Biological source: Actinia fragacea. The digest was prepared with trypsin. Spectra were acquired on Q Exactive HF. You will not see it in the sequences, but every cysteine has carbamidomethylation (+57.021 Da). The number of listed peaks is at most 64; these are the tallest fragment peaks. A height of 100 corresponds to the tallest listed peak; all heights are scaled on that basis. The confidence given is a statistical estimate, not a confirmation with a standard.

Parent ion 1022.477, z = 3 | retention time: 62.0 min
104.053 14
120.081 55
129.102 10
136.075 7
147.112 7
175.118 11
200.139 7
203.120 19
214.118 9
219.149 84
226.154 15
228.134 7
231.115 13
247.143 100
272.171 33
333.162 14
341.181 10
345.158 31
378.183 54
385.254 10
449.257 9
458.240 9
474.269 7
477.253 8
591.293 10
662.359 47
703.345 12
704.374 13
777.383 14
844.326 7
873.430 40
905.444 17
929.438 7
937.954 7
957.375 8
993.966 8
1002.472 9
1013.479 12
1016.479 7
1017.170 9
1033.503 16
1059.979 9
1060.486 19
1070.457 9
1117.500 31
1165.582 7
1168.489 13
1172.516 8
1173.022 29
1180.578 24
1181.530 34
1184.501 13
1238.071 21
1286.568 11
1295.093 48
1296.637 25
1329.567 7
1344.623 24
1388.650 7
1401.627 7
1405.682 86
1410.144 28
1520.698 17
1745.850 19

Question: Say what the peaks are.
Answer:
175.12 → y1+ +R
272.17 → y2+ +P
385.25 → y3+ +I
662.36 → y6+ +GGY
777.38 → y7+ +D
905.44 → y8+ +Q
1033.50 → y9+ +Q
1180.58 → y10+ +F
1405.68 → y12+ +PQ
703.35 → y12++
1520.70 → y13+ +D
1745.85 → y15+ +PK
873.43 → y15++
937.95 → y16++ +E
1002.47 → y17++ +E
1059.98 → y18++ +D
1117.50 → y19++ +D
1181.53 → y20++ +Q
1238.07 → y21++ +I
1295.09 → y22++ +N
1344.62 → y23++ +V
1410.14 → y24++ +M
247.14 → b2+ +FV
378.18 → b3+ +M
477.25 → b4+ +V
591.29 → b5+ +N
704.37 → b6+ +I
1388.65 → y12-NH3+
993.97 → y17-NH3++
1172.52 → y20-H2O++
1173.02 → y20-NH3++
1286.57 → y22-NH3++
1401.63 → y24-NH3++
219.15 → a2+
449.26 → a4+
1016.48 → p-H2O+++
200.14 → internal-NI-CO
203.12 → internal-VM-CO
214.12 → internal-VN
226.15 → internal-PK
228.13 → internal-NI
231.12 → internal-VM
341.18 → internal-PKD
345.16 → internal-MVN
458.24 → internal-MVNI
104.05 → imm M
120.08 → imm F
136.08 → imm Y
1060.49 → y18++ isotope

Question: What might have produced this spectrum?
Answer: FVMVNIQDDEEPKDPQFQQDGGYIPR, 90%

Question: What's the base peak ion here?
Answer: For m/z 247.143, the assignment is b2+: the first 2 residues (FV), charge 1+.